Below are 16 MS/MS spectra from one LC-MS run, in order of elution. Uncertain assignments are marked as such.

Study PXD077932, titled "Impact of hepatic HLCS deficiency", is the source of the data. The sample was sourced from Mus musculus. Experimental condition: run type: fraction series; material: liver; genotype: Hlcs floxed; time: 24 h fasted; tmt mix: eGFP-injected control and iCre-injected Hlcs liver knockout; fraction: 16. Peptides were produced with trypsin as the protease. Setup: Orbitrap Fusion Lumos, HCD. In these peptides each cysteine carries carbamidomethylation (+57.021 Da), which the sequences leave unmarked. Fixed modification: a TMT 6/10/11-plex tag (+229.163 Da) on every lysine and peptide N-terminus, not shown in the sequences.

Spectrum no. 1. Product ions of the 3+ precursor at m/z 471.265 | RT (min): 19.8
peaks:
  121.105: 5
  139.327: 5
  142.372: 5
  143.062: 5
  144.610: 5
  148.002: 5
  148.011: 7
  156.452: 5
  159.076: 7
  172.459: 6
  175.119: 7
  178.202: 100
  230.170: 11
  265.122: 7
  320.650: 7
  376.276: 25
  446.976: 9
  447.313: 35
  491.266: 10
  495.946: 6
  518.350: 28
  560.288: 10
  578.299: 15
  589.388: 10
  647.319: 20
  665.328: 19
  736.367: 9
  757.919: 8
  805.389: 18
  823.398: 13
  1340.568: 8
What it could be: no peptide assigned

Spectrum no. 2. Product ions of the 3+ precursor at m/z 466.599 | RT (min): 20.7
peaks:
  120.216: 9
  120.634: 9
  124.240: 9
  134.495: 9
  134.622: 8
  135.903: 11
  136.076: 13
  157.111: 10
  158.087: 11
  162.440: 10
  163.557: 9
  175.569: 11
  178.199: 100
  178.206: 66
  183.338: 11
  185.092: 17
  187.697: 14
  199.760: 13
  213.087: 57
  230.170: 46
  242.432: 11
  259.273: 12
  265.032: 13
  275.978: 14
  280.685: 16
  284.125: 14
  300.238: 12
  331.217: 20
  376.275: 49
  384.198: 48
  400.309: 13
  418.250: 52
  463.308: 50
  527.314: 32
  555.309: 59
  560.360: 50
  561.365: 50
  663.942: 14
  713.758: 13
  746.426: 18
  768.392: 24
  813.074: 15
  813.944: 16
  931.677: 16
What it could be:
1. TSHPDAPSK [0.98]
Organism: Mus musculus
Peak annotations:
376.275 y(1)
463.308 y(2)
560.360 y(3)
280.685 y(3)^2+
746.426 y(5)
331.217 b(1)
418.250 b(2)
555.309 b(3)
384.198 b(5)^2+
527.314 a(3)
284.125 int. PDA
230.170 cleaved tag

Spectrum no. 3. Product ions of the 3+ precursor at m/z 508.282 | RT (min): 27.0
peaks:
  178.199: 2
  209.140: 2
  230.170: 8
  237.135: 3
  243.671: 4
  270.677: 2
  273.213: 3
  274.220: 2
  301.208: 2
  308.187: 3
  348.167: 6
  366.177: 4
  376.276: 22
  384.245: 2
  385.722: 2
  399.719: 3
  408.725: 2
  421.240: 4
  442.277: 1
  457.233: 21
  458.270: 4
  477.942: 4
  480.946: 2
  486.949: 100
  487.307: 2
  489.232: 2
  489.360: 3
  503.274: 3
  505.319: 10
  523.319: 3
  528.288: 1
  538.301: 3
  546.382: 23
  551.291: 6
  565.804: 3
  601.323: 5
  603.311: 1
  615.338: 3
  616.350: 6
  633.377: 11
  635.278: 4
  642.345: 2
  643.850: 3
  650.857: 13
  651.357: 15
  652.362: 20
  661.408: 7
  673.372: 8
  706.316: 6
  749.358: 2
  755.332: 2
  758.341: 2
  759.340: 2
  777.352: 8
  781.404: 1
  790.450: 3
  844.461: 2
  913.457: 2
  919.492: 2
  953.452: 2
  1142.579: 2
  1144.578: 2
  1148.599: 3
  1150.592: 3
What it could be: no peptide assigned

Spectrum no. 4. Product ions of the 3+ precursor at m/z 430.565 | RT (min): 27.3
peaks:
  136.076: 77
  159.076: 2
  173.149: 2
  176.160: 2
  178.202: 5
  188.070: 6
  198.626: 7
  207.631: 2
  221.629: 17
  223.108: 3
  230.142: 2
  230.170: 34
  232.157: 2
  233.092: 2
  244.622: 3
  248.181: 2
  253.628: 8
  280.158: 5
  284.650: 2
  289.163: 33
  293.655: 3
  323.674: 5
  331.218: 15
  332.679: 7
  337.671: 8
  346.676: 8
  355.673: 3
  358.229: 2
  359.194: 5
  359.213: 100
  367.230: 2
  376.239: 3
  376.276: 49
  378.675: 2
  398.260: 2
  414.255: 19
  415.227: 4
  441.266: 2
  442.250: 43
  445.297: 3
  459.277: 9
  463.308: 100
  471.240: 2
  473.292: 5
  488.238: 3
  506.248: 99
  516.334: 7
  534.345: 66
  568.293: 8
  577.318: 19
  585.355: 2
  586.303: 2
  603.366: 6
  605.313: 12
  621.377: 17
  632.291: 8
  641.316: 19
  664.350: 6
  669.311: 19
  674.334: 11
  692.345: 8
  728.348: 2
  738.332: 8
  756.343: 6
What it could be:
1. EM(+15.99)YSASK [0.90]
Peak annotations:
376.276 y(1)
463.308 y(2)
232.157 y(2)^2+
534.345 y(3)
621.377 y(4)
359.213 b(1)
506.248 b(2)
669.311 b(3)
756.343 b(4)
445.297 y(2)-18
516.334 y(3)-18
603.366 y(4)-18
442.250 b(2)-64
488.238 b(2)-18
605.313 b(3)-64
692.345 b(4)-64
738.332 b(4)-18
331.218 a(1)
641.316 a(3)
728.348 a(4)
159.076 int. SA
136.076 immonium Y
230.170 cleaved tag

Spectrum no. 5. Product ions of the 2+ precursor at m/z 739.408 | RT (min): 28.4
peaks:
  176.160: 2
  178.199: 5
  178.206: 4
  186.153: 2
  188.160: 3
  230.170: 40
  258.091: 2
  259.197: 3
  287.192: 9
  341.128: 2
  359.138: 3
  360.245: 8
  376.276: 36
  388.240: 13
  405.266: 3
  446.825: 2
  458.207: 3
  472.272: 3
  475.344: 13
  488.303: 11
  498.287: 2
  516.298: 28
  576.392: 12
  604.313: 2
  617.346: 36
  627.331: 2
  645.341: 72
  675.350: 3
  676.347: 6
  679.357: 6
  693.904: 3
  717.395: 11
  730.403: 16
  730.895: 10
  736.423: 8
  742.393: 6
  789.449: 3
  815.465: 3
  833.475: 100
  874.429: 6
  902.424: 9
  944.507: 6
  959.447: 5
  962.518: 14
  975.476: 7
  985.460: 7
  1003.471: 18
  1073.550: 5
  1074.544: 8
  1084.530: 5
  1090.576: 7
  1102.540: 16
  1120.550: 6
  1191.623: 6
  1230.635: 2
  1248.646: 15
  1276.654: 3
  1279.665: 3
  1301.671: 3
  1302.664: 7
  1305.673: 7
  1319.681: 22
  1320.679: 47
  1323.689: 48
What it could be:
1. GTQEPCTVK [0.90]
Peak annotations:
376.276 y(1)
475.344 y(2)
576.392 y(3)
736.423 y(4)
833.475 y(5)
962.518 y(6)
1090.576 y(7)
1191.623 y(8)
287.192 b(1)
388.240 b(2)
516.298 b(3)
645.341 b(4)
742.393 b(5)
902.424 b(6)
1003.471 b(7)
1102.540 b(8)
815.465 y(5)-18
944.507 y(6)-18
1073.550 y(7)-17
498.287 b(3)-18
627.331 b(4)-18
985.460 b(7)-18
1084.530 b(8)-18
259.197 a(1)
360.245 a(2)
488.303 a(3)
617.346 a(4)
874.429 a(6)
975.476 a(7)
1074.544 a(8)
730.403 precursor-18^2+
730.895 precursor-17^2+
258.091 int. PC
341.128 int. PCT-18
359.138 int. PCT
458.207 int. PCTV
230.170 cleaved tag

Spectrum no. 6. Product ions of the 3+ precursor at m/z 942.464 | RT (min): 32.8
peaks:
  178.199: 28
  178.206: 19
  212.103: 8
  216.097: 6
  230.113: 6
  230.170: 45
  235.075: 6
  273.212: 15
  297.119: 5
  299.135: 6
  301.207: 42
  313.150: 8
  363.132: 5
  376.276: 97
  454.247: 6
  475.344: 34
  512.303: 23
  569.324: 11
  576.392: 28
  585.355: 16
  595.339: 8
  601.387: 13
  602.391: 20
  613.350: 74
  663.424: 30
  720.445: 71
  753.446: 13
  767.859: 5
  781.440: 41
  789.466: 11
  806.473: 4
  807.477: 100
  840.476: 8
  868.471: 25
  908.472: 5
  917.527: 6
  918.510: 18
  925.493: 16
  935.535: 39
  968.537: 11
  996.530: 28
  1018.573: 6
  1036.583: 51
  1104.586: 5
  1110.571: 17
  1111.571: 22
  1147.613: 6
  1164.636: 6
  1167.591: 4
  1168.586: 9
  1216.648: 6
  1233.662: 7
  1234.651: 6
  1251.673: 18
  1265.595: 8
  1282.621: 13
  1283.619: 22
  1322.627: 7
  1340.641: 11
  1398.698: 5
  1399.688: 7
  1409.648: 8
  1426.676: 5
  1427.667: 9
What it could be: unknown
Some peaks fit a peptide that may have been co-isolated: APNTPASGANGDGSM(+15.99)SQTQSGSTVK, charge 3, m/z 942.13; its peaks: y(1) 376.276, y(2) 475.344, b(3) 512.303, y(3) 576.392, b(4) 613.350, y(4) 663.424, y(5) 720.445, b(6) 781.440, y(6) 807.477, b(7) 868.471, b(8) 925.493, y(7) 935.535, b(9) 996.530, y(8) 1036.583, b(10) 1110.571, y(9) 1164.636, b(11) 1167.591, y(10) 1251.673, b(12) 1282.621, b(14) 1426.676

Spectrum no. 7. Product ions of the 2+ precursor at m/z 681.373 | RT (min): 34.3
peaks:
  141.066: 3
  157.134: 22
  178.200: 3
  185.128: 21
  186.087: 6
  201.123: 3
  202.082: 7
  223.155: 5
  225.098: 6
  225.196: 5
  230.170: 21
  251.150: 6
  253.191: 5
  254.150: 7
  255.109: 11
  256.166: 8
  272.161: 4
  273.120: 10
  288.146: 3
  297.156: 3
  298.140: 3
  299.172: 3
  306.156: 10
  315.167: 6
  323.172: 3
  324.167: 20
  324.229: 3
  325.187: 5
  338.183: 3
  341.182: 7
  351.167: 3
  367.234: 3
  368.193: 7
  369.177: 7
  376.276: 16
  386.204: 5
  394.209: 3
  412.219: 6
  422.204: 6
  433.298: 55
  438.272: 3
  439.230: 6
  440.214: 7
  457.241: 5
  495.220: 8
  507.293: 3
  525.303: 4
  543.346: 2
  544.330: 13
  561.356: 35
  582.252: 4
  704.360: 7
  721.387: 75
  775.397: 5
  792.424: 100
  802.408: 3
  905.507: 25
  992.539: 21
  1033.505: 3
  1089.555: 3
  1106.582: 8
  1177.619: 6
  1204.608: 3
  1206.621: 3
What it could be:
1. VQVYQEPNR [0.30]
Peak annotations:
1033.505 y(8)
230.170 cleaved tag

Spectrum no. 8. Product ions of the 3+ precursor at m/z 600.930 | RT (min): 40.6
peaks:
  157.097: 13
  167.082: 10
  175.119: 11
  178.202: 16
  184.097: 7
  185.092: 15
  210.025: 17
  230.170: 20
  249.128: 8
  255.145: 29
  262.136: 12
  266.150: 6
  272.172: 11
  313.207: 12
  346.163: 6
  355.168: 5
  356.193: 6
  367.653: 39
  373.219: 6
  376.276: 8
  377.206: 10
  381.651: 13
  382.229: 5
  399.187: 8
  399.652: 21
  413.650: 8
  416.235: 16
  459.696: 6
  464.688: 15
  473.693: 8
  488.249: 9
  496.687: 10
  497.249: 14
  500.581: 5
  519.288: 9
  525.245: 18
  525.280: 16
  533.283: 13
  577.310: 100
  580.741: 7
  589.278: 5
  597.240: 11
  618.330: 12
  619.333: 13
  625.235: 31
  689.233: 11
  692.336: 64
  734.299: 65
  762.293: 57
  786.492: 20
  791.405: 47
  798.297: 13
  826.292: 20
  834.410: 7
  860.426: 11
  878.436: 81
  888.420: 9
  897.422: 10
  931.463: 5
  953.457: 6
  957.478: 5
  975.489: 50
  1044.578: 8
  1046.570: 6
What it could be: no peptide assigned

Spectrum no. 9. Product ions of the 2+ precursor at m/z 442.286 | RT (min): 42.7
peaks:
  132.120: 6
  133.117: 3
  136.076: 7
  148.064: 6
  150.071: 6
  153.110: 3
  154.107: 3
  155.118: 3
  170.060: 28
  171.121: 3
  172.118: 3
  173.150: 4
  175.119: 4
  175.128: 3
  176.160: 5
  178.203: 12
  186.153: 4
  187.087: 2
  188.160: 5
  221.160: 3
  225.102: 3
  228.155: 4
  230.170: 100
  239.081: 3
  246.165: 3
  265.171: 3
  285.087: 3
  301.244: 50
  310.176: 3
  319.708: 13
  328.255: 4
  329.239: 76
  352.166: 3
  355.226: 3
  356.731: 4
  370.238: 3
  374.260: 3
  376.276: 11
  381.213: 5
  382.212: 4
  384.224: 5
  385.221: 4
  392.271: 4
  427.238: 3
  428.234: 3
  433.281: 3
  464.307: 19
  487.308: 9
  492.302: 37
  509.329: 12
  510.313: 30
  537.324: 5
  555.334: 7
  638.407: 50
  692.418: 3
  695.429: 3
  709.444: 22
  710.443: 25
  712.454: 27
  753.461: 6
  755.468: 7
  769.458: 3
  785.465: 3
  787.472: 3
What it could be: no peptide assigned

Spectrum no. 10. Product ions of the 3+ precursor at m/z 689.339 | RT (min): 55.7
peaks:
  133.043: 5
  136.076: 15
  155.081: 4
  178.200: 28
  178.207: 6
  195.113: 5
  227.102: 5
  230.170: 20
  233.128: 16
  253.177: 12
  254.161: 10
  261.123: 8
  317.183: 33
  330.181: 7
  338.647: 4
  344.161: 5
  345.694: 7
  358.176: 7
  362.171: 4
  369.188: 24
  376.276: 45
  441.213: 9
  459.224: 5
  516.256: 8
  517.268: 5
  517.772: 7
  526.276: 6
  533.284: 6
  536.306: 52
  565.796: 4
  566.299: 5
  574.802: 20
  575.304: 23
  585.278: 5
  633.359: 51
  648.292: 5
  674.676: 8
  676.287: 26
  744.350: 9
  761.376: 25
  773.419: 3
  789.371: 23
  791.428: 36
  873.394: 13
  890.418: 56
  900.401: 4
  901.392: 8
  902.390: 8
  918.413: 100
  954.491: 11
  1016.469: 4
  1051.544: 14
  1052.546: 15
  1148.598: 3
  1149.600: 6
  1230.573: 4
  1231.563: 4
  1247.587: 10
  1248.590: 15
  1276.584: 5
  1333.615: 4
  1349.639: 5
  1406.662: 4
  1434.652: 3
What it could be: no reliable match

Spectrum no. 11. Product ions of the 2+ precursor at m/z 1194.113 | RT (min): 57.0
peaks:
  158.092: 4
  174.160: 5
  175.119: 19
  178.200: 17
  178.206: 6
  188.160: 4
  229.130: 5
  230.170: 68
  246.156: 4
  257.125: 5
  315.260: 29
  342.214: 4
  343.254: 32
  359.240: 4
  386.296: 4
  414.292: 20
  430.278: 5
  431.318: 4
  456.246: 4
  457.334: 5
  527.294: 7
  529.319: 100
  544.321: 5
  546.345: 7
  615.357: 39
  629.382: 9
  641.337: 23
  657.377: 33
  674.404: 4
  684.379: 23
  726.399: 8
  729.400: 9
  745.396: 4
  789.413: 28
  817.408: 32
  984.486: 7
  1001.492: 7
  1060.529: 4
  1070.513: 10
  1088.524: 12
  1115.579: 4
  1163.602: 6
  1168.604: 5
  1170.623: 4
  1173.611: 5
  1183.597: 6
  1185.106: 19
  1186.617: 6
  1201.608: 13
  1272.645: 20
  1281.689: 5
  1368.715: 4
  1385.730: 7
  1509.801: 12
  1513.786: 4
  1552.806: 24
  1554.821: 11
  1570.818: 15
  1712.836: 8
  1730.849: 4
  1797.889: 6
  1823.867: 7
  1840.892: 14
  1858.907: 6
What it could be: none found

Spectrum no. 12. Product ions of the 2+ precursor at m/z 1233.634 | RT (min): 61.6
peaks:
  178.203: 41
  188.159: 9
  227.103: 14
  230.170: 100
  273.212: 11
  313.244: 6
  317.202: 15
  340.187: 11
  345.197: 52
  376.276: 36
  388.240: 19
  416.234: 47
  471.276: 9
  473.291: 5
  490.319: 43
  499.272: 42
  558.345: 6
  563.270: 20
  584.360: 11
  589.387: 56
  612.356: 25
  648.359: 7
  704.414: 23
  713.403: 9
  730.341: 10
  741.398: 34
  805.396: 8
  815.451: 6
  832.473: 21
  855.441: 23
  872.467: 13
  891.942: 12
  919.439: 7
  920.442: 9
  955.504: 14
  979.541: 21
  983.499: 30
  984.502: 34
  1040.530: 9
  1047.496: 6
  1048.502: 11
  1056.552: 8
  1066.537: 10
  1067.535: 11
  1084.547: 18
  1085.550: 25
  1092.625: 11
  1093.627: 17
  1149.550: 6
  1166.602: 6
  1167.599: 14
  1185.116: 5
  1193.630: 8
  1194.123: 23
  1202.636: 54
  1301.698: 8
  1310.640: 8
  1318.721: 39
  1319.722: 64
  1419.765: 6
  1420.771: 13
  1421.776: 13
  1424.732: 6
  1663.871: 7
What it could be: no reliable match

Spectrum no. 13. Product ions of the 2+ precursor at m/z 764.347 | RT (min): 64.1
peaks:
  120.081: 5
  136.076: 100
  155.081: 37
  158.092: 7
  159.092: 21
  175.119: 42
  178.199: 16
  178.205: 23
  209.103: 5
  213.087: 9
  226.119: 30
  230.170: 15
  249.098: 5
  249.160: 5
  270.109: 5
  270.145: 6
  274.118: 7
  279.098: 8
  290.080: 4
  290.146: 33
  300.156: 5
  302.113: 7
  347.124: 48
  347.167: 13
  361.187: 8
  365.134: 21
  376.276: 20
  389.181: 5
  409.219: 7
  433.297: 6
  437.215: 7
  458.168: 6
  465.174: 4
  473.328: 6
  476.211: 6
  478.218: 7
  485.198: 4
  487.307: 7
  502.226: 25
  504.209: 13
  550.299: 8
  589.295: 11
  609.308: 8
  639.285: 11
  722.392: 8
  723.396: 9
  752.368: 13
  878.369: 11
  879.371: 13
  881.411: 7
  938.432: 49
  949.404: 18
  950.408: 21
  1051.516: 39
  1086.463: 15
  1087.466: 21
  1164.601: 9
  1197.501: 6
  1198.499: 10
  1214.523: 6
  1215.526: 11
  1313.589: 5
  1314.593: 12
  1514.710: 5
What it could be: unassigned

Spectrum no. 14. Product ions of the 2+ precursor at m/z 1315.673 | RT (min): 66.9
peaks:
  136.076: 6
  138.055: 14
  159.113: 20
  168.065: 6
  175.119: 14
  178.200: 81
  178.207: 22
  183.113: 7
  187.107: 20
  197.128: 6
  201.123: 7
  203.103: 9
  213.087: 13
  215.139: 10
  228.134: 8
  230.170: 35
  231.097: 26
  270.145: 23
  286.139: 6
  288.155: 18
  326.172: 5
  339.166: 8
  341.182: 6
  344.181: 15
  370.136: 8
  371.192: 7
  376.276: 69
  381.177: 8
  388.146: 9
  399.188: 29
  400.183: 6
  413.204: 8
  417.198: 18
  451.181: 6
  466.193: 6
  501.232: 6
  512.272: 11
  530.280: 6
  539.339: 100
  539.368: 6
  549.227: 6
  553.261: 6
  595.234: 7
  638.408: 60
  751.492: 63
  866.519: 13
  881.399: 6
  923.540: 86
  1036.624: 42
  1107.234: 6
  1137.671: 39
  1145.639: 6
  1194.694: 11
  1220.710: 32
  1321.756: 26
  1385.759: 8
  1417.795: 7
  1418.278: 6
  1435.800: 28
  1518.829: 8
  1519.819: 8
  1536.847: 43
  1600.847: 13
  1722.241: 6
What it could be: not identified

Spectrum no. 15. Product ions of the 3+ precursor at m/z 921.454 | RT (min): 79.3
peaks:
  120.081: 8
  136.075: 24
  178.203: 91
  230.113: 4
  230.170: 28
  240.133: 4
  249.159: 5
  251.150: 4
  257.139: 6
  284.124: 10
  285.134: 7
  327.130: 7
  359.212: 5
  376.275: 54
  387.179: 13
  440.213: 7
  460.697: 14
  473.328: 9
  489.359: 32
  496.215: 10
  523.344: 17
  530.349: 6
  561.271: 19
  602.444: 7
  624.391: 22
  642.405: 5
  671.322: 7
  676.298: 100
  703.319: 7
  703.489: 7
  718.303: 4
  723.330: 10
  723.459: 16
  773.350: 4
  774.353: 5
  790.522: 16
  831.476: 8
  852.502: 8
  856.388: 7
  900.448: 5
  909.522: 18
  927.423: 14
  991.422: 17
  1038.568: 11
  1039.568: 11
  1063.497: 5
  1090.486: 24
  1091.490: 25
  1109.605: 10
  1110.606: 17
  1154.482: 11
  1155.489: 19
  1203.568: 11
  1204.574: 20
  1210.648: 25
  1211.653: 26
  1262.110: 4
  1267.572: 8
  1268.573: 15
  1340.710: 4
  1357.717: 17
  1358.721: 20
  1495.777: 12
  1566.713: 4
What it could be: unassigned
Some peaks fit a peptide that may have been co-isolated: ESDDPM(+15.99)AYIHFTAEGEVTFK, charge 3, m/z 921.12; its peaks: y(1) 376.275, y(2) 523.344, b(3) 561.271, y(3) 624.391, b(4) 676.298, y(4) 723.459, b(5) 773.350, y(5) 852.502, y(6) 909.522, b(7) 991.422, y(7) 1038.568, y(8) 1109.605, b(8) 1154.482, y(9) 1210.648, b(9) 1267.572, y(10) 1357.717

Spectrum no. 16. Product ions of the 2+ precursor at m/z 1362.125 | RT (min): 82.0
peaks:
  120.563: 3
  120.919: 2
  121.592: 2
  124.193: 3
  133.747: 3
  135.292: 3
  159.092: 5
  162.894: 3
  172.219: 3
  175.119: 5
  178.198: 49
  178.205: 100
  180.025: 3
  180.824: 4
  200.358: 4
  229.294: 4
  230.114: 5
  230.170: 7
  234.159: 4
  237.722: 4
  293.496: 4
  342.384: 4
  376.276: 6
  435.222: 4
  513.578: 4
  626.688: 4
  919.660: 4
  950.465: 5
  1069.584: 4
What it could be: none found